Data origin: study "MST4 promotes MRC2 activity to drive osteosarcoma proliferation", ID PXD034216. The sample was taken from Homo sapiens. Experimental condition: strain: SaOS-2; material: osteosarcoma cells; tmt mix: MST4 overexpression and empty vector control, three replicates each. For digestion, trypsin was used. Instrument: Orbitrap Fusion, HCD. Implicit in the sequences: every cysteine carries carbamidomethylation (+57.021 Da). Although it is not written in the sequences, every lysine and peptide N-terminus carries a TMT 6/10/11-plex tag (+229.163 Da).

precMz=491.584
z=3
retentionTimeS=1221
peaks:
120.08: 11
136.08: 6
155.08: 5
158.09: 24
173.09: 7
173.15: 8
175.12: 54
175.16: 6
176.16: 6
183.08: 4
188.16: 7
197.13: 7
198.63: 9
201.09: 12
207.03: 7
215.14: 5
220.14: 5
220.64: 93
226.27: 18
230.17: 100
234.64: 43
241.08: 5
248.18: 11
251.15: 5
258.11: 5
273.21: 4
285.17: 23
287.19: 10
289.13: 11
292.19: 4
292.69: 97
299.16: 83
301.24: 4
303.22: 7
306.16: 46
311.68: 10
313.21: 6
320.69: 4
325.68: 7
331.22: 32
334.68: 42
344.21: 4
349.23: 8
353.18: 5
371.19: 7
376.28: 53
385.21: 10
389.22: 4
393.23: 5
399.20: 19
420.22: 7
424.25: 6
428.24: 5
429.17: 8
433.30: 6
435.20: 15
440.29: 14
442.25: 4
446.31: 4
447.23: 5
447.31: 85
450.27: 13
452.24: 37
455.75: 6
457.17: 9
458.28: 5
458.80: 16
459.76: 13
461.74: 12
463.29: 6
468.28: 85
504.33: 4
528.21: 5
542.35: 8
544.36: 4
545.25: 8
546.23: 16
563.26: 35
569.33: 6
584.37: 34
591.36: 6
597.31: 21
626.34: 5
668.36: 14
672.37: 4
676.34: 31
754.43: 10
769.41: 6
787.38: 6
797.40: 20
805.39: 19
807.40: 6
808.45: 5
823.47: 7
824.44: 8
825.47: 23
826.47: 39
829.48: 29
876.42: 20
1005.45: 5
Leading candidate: THEAQ[Deamidated]IQEMR, probability 0.99
Modifications: deamidation on Q5; Chemical formula: C58[13C]4H102N17[15N]O21S; Calculated monoisotopic mass: 1471.7292 Da; Matched intensity: 48%; Observed mass: 1471.730 Da; Residues whose order the peaks leave open: none
Assigned peaks: 158.09 = y1-NH3 | 173.09 = internal EA-CO | 175.12 = y1 | 183.08 = internal EA-H2O | 201.09 = internal EA | 230.17 = whole tag | 234.64 = b2^2 | 258.11 = internal QE | 289.13 = y2-NH3 | 299.16 = b3^2 | 303.22 = a1 | 306.16 = y2 | 325.68 = b4-H2O^2 | 331.22 = b1 | 334.68 = b4^2 | 371.19 = internal Q[Deamidated]IQ | 399.20 = b5^2 | 435.20 = y3 | 447.23 = b6-NH3^2 | 450.27 = b2-H2O | 455.75 = b6^2 | 468.28 = b2 | 545.25 = y4-H2O | 546.23 = y4-NH3 | 563.26 = y4 | 569.33 = a3 | 597.31 = b3 | 668.36 = b4 | 676.34 = y5 | 769.41 = a5 | 787.38 = y6-H2O | 797.40 = b5 | 805.39 = y6 | 876.42 = y7